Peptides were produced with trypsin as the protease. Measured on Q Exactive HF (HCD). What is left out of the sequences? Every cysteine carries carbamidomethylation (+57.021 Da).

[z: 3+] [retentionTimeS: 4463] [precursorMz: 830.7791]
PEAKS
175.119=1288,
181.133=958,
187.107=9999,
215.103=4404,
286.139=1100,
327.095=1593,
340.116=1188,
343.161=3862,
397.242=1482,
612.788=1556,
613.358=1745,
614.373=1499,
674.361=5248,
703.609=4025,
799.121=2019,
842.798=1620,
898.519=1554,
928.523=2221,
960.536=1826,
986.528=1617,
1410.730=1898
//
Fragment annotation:
1410.730 y13
960.536 y18^2
215.103 b2 +DV
286.139 b3 +A
343.161 b4 +G
928.523 y18-CH4SO^2
187.107 a2
397.242 internal-PVSL
Interpretation: DVAGIDPVSLIAFDKVVM(ox)TADAVK [0.60]